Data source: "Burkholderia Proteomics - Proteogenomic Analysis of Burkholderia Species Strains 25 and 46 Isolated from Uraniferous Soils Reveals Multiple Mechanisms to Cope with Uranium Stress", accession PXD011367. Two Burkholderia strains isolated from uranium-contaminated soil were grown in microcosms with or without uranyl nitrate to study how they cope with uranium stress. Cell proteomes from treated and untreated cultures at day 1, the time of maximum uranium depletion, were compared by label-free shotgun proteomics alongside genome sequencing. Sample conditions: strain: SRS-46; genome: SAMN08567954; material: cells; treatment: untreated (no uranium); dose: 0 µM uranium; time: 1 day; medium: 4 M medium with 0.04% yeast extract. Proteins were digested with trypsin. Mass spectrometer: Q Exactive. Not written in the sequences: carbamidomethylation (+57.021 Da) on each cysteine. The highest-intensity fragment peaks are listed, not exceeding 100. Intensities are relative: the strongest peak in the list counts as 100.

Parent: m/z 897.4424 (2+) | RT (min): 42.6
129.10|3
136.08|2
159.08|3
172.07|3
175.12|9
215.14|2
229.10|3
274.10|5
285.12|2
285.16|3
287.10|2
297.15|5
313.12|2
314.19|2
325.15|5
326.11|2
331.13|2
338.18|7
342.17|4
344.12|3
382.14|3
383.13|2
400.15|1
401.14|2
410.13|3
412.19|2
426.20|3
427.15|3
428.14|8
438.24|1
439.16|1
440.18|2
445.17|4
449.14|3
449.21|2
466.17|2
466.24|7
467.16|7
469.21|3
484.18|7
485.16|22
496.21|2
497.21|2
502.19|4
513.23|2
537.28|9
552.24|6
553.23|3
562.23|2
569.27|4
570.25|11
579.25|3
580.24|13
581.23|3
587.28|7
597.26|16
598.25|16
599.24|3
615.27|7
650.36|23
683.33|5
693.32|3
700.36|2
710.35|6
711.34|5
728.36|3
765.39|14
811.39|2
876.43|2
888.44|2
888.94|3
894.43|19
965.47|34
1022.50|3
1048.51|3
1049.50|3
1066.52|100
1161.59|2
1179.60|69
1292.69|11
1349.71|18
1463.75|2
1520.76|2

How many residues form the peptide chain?
The peptide is 17 residues long.

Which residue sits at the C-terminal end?
Arginine (R)

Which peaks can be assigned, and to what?
y1 175.12 | y2 338.18 | y3 466.24 | y4 537.28 | y5 650.36 | y6 765.39 | y7 894.43 | y8 965.47 | y9 1066.52 | y10 1179.60 | y11 1292.69 | y12 1349.71 | y13 1463.75 | b2 159.08 | b3 274.10 | b4 331.13 | b5 445.17 | b6 502.19 | b7 615.27 | b8 728.36 | y3-NH3 449.21 | y7-H2O 876.43 | y9-H2O 1048.51 | y9-NH3 1049.50 | y10-H2O 1161.59 | b4-H2O 313.12 | b5-NH3 428.14 | b6-H2O 484.18 | b6-NH3 485.16 | b7-H2O 597.26 | b7-NH3 598.25 | b8-H2O 710.35 | b8-NH3 711.34 | a7 587.28 | a8 700.36 | GN internal 172.07 | IT internal 215.14 | GNG internal 229.10 | NGL internal 285.16 | DGN internal 287.10 | GDGN internal 344.12 | imm(Y) 136.08

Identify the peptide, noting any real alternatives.
1) TGDGNGLITAEDLAQYR 0.99